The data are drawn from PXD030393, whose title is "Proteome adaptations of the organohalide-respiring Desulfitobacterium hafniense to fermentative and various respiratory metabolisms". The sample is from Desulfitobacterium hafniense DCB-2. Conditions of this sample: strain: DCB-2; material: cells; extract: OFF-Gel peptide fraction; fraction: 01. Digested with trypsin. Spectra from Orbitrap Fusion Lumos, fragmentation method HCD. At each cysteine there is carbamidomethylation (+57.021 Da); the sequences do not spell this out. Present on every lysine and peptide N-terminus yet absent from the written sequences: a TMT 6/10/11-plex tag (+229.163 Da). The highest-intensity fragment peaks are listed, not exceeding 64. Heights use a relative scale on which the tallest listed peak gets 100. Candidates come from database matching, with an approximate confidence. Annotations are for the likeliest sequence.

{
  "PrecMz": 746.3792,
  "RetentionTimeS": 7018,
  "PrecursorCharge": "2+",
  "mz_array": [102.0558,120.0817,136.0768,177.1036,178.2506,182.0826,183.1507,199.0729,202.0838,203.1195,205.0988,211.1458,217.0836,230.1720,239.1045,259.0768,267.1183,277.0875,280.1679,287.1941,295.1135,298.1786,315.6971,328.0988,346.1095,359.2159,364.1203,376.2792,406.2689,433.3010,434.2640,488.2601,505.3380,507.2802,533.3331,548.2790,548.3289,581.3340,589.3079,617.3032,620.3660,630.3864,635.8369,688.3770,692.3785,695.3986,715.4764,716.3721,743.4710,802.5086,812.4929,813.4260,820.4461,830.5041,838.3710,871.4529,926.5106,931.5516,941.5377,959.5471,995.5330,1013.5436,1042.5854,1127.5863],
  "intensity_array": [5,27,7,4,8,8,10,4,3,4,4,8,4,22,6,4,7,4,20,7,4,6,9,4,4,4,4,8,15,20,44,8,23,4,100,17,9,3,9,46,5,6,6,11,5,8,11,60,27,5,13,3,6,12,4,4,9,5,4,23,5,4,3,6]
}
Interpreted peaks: 182.0826 [y1], 239.1045 [y2], 287.1941 [b1], 434.2640 [b2], 533.3331 [b3], 630.3864 [b4], 743.4710 [b5], 830.5041 [b6], 959.5471 [b7], 812.4929 [b6-H2O], 941.5377 [b7-H2O], 1042.5854 [b8-CH4SO], 406.2689 [a2], 505.3380 [a3], 715.4764 [a5], 802.5086 [a6], 931.5516 [a7], 177.1036 [int. FG-CO], 183.1507 [int. PL-CO], 199.0729 [int. SE-H2O], 205.0988 [int. FG], 211.1458 [int. PL], 217.0836 [int. SE], 259.0768 [int. EM(+15.99)-H2O], 267.1183 [int. M(+15.99)F-CO], 277.0875 [int. EM(+15.99)], 280.1679 [int. PLS-H2O], 295.1135 [int. M(+15.99)F], 298.1786 [int. PLS], 346.1095 [int. SEM(+15.99)-H2O], 364.1203 [int. SEM(+15.99)], 102.0558 [immonium E], 120.0817 [immonium F], 136.0768 [immonium Y], 230.1720 [tag ion]
What it could be: {"GFVPLSEM(+15.99)FGY": "99%"}
Modified residues: oxidation on M8; Calculated monoisotopic mass: 1490.7318 Da; Intensity explained: 61%; Bond coverage: 9 of 10; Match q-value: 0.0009; Organism: Desulfitobacterium hafniense; Precursor neutral mass: 1490.744 Da; Termini: one end was not made by the enzyme